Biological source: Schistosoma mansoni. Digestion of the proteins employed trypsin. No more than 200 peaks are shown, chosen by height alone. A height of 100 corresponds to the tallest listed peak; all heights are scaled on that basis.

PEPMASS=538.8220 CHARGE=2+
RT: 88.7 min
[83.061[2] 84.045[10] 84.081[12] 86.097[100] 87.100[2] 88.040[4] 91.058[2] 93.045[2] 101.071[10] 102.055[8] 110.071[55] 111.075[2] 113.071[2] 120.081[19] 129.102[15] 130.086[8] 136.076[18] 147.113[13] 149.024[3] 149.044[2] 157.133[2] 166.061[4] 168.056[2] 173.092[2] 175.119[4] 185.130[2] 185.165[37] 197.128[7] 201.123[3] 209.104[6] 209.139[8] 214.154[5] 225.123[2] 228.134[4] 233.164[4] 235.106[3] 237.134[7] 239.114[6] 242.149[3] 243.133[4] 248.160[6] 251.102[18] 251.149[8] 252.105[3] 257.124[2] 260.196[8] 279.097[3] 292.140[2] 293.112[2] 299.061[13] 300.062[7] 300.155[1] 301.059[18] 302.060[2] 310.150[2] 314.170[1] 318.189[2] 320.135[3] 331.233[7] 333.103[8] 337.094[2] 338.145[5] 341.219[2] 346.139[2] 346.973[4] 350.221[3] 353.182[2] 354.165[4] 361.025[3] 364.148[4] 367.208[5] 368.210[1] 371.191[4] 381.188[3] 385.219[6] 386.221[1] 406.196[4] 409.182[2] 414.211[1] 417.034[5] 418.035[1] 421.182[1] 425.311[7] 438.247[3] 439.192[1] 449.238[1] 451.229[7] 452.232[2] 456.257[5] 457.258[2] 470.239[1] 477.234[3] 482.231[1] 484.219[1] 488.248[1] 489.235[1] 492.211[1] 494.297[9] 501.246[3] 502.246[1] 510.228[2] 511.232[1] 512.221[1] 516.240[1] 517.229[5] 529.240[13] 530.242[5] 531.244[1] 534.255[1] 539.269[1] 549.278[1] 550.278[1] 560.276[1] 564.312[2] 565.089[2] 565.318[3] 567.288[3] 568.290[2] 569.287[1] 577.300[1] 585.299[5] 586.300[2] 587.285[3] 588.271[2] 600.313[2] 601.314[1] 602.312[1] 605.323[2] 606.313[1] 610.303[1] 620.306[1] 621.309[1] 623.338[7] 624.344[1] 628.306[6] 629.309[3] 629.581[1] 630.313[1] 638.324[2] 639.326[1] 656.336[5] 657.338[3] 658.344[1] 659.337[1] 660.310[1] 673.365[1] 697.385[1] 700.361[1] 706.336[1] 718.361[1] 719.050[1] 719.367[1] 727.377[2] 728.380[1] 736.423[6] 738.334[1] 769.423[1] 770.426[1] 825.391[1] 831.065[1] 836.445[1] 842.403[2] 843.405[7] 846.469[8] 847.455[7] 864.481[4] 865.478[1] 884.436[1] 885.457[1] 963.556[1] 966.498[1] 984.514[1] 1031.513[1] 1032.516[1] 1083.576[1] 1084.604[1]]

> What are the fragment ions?
147.113 y1 +K, 260.196 y2 +L, 331.233 y3 +A, 494.297 y4 +Y, 623.338 y5 +E, 736.423 y6 +I, 864.481 y7 +Q, 963.556 y8 +V, 341.219 b3 +LVQ, 129.102 y1-H2O, 130.086 y1-NH3, 605.323 y5-H2O, 606.313 y5-NH3, 846.469 y7-H2O, 847.455 y7-NH3, 185.165 a2, 346.139 internal EYA-H2O, 353.182 internal QIE-H2O, 364.148 internal EYA, 371.191 internal QIE, 406.196 internal IEY, 477.234 internal IEYA, 534.255 internal QIEY, 84.045 Imm-E-H2O, 84.081 Imm-K-NH3, 86.097 Imm-L/I, 101.071 Imm-Q, 102.055 Imm-E, 136.076 Imm-Y, 87.100 Imm-L/I 13C, 624.344 y5 13C, 865.478 y7 13C

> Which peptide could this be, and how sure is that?
* LVQIEYALK (confidence 99%)
Another precursor seems to contribute: DYIHVVDLAEAHTK [z=3] - 248.160 y2, 279.097 b2, 385.219 y3, 456.257 y4, 529.240 b4, 585.299 y5, 628.306 b5, 656.336 y6, 727.377 b6, 769.423 y7, 842.403 b7